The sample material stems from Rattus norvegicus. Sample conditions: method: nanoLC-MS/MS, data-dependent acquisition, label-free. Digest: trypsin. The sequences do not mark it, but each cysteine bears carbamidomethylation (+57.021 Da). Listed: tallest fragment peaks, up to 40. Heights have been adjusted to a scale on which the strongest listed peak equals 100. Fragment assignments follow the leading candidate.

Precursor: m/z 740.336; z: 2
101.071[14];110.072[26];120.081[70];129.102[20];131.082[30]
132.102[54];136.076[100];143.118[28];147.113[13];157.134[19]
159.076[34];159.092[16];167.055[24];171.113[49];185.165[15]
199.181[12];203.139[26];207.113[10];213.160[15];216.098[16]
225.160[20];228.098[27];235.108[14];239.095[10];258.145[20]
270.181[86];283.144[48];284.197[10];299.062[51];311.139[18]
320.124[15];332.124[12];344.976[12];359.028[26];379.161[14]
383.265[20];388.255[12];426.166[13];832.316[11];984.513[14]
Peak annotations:
- y1 +I, 132.102
- y2 +A, 203.139
- b2 +YF, 311.139
- b3 +D, 426.166
- b7, 832.316
- a2, 283.144
- int. FGD, 320.124
- imm. F, 120.081
- imm. Y, 136.076
Proposed sequence: YFDSFGDLSSASAI 80%; none of these 20%